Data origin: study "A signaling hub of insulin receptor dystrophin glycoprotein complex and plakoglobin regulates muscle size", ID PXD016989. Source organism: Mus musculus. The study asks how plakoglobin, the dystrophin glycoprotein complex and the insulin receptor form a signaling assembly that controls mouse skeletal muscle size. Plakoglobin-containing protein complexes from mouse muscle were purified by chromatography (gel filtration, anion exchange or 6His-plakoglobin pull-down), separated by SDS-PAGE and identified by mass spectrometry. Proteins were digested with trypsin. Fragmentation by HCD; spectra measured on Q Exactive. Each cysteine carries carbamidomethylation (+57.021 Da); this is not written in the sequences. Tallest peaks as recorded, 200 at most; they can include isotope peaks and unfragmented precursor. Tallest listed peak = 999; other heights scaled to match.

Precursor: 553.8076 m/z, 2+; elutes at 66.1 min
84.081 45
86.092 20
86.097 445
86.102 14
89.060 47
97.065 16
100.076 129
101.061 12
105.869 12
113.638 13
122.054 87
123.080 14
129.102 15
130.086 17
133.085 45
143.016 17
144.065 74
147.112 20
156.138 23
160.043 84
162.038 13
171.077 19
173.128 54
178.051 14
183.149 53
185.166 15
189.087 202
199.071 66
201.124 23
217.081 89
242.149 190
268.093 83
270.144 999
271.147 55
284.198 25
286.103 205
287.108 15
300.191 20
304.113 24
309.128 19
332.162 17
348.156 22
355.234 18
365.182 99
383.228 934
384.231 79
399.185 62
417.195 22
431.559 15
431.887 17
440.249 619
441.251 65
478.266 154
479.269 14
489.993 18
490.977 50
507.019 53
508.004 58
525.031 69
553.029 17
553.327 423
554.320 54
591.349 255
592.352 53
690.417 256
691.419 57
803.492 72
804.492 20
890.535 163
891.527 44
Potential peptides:
1. DTSLVILW(diox)K [strong, 90%]
Molecular formula: C51H83N11O16; Error: -1.2 ppm; Share of listed intensity explained: 34%; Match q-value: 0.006; From protein: Myomesin 2 (Myom2, Q14BI5); Residues: 826-834; Organism: Mus musculus; Neutral mass: 1105.601 Da; Residues whose order the peaks leave open: D1-T2
Assignments:
y1	147.112
y2	365.182
y3	478.266
y4	591.349
y5	690.417
y6	803.492
y7	890.535
b2	217.081
b3	304.113
b4	417.195
y1-H2O	129.102
y1-NH3	130.086
y2-NH3	348.156
b2-H2O	199.071
b3-H2O	286.103
b4-H2O	399.185
a2	189.087
int SLV	300.191
immonium K-NH3	84.081
immonium L/I	86.097
b3-H2O isotope	287.108
y3 isotope	479.269
y4 isotope	592.352
y5 isotope	691.419
y6 isotope	804.492